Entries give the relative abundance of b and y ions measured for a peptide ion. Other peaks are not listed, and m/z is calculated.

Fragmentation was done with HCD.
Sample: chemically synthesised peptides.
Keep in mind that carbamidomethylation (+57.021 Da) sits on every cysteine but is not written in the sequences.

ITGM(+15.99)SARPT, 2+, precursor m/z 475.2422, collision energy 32
• (120.066 80) "y1"
• (215.139 160) "b2"
• (217.118 240) "y2"
• (339.666 60) "y6 2+"
• (373.219 80) "y3"
• (418.700 150) "y8 2+"
• (444.257 150) "y4"
• (531.289 599) "y5"
• (678.324 150) "y6"
• (735.345 999) "y7"
• (836.393 879) "y8"

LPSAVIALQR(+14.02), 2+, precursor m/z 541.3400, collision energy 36
• (189.135 130) "y1"
• (211.144 130) "b2"
• (298.176 60) "b3"
• (317.193 50) "y2"
• (369.213 100) "b4"
• (430.277 140) "y3"
• (468.282 80) "b5"
• (484.798 150) "y9 2+"
• (501.314 519) "y4"
• (614.398 909) "y5"
• (652.403 10) "b7"
• (713.467 460) "y6"
• (784.504 460) "y7"
• (871.536 999) "y8"
• (968.589 180) "y9"

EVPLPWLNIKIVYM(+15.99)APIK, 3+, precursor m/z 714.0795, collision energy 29
• (147.113 20) "y1"
• (229.118 70) "b2"
• (326.171 20) "b3"
• (357.250 30) "y3"
• (428.287 10) "y4"
• (596.362 10) "y10 2+"
• (653.384 20) "y11 2+"
• (709.926 60) "y12 2+"
• (722.387 10) "b6"
• (738.385 40) "y6"
• (802.965 50) "y13 2+"
• (837.454 40) "y7"
• (851.492 999) "y14 2+"
• (908.034 60) "y15 2+"
• (941.021 10) "b16 2+"
• (950.538 50) "y8"
• (956.560 270) "y16 2+"
• (1078.633 40) "y9"
• (1305.760 30) "y11"
• (1418.844 10) "y12"

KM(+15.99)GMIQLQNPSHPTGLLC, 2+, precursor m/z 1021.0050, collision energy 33
• (179.048 360) "y1"
• (292.133 320) "y2"
• (464.200 60) "b4"
• (563.286 100) "y5"
• (577.284 150) "b5"
• (660.339 999) "y6"
• (691.339 130) "b12 2+"
• (705.342 60) "b6"
• (797.397 180) "y7"
• (818.426 60) "b7"
• (818.900 140) "b15 2+"
• (875.442 140) "b16 2+"
• (884.429 70) "y8"
• (931.984 120) "b17 2+"
• (946.485 160) "b8"
• (981.482 470) "y9"
• (1060.528 290) "b9"
• (1095.525 150) "y10"
• (1223.584 100) "y11"
• (1244.613 90) "b11"
• (1336.668 110) "y12"
• (1381.672 210) "b12"
• (1464.726 90) "y13"

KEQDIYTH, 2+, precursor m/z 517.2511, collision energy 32
• (156.077 999) "y1"
• (257.124 390) "y2"
• (258.145 50) "b2"
• (386.203 40) "b3"
• (420.188 230) "y3"
• (501.230 110) "b4"
• (533.272 110) "y4"
• (614.314 100) "b5"
• (648.299 110) "y5"
• (776.357 150) "y6"
• (777.378 120) "b6"
• (878.425 90) "b7"
• (905.400 230) "y7"

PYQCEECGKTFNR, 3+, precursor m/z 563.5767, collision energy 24
• (261.123 312) "b2"
• (389.182 187) "b3"
• (441.716 187) "y7 2+"
• (506.237 62) "y8 2+"
• (537.278 187) "y4"
• (570.759 125) "y9 2+"
• (650.774 437) "y10 2+"
• (714.803 999) "y11 2+"
• (796.335 749) "y12 2+"

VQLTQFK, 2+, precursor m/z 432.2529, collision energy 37
• (147.113 350) "y1"
• (228.134 500) "b2"
• (262.147 20) "y4 2+"
• (294.181 999) "y2"
• (422.240 200) "y3"
• (523.287 599) "y4"
• (636.372 490) "y5"
• (764.430 100) "y6"

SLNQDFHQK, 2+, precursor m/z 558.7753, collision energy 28
• (147.113 190) "y1"
• (201.123 979) "b2"
• (275.171 160) "y2"
• (315.166 80) "b3"
• (401.696 30) "y6 2+"
• (412.230 210) "y3"
• (443.225 50) "b4"
• (458.717 659) "y7 2+"
• (559.299 909) "y4"
• (674.326 380) "y5"
• (802.384 270) "y6"
• (842.379 110) "b7"
• (916.427 999) "y7"
• (970.438 90) "b8"

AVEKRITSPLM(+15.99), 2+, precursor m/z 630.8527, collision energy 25
• (166.053 599) "y1"
• (171.113 180) "b2"
• (279.137 100) "y2"
• (300.155 50) "b3"
• (376.190 869) "y3"
• (463.222 290) "y4"
• (481.279 220) "y8 2+"
• (491.788 110) "b9 2+"
• (545.800 270) "y9 2+"
• (548.330 999) "b10 2+"
• (564.270 50) "y5"
• (584.352 70) "b5"
• (595.334 100) "y10 2+"
• (677.354 30) "y6"
• (697.436 80) "b6"
• (798.483 250) "b7"
• (833.455 100) "y7"
• (885.515 410) "b8"
• (961.550 80) "y8"
• (1090.593 100) "y9"
• (1095.652 310) "b10"

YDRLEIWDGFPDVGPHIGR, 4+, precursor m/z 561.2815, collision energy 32
• (175.119 20) "y1"
• (232.140 100) "y2"
• (241.645 10) "y4 2+"
• (284.156 20) "y8 3+"
• (290.172 50) "y5 2+"
• (316.507 100) "y9 3+"
• (318.682 80) "y6 2+"
• (339.166 30) "b5 2+"
• (345.224 60) "y3"
• (368.217 270) "y7 2+"
• (425.730 70) "y8 2+"
• (435.199 30) "b3"
• (474.257 999) "y9 2+"
• (482.283 30) "y4"
• (488.748 40) "b7 2+"
• (546.261 30) "b8 2+"
• (547.791 70) "y10 2+"
• (548.283 60) "b4"
• (574.772 20) "b9 2+"
• (576.301 50) "y11 2+"
• (579.336 130) "y5"
• (633.815 80) "y12 2+"
• (636.358 310) "y6"
• (677.325 470) "b5"
• (726.855 10) "y13 2+"
• (735.426 140) "y7"
• (790.409 420) "b6"
• (850.453 100) "y8"
• (947.506 250) "y9"
• (976.489 30) "b7"
• (1091.516 20) "b8"
• (1148.537 80) "b9"
• (1295.605 10) "b10"

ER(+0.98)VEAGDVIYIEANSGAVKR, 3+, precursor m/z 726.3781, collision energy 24
• (175.119 20) "y1"
• (287.135 150) "b2"
• (386.203 90) "b3"
• (515.246 10) "b4"
• (522.793 30) "y10 2+"
• (567.277 20) "b10 2+"
• (604.325 90) "y11 2+"
• (660.867 100) "y12 2+"
• (710.401 70) "y13 2+"
• (731.416 20) "y7"
• (767.915 100) "y14 2+"
• (796.426 889) "y15 2+"
• (802.453 30) "y8"
• (831.944 779) "y16 2+"
• (857.400 60) "b8"
• (896.465 999) "y17 2+"
• (931.496 50) "y9"
• (946.000 919) "y18 2+"
• (970.484 20) "b9"
• (1044.580 30) "y10"
• (1207.643 40) "y11"

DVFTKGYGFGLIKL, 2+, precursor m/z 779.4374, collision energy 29
• (215.103 330) "b2"
• (260.197 999) "y2"
• (362.171 270) "b3"
• (373.281 200) "y3"
• (463.219 240) "b4"
• (486.365 30) "y4"
• (536.759 60) "b10 2+"
• (543.386 120) "y5"
• (548.332 110) "y10 2+"
• (591.314 40) "b5"
• (593.301 30) "b11 2+"
• (598.856 230) "y11 2+"
• (648.335 90) "b6"
• (672.390 589) "y12 2+"
• (690.455 30) "y6"
• (713.890 40) "b13 2+"
• (721.924 180) "y13 2+"
• (747.476 180) "y7"
• (811.398 100) "b7"
• (868.420 30) "b8"
• (910.540 100) "y8"
• (967.561 649) "y9"
• (1015.488 40) "b9"
• (1072.510 150) "b10"
• (1095.656 260) "y10"
• (1185.594 300) "b11"
• (1196.704 200) "y11"
• (1298.678 280) "b12"
• (1343.772 90) "y12"

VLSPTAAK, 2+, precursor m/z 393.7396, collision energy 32
• (147.113 130) "y1"
• (213.160 380) "b2"
• (218.150 160) "y2"
• (244.147 80) "y5 2+"
• (287.663 20) "y6 2+"
• (289.187 220) "y3"
• (300.192 30) "b3"
• (390.235 170) "y4"
• (487.287 410) "y5"
• (574.320 999) "y6"
• (687.404 240) "y7"

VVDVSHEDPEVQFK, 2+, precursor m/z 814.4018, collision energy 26
• (147.113 240) "y1"
• (199.144 130) "b2"
• (294.181 490) "y2"
• (314.171 500) "b3"
• (413.239 140) "b4"
• (422.240 250) "y3"
• (500.271 90) "b5"
• (521.308 230) "y4"
• (554.251 60) "b10 2+"
• (564.770 350) "y9 2+"
• (608.286 300) "y10 2+"
• (637.330 160) "b6"
• (657.820 470) "y11 2+"
• (715.333 659) "y12 2+"
• (747.404 999) "y6"
• (764.868 160) "y13 2+"
• (766.373 270) "b7"
• (862.430 240) "y7"
• (881.400 849) "b8"
• (991.473 340) "y8"
• (1107.495 340) "b10"
• (1128.532 330) "y9"
• (1206.564 330) "b11"
• (1215.564 500) "y10"
• (1334.622 260) "b12"
• (1481.691 70) "b13"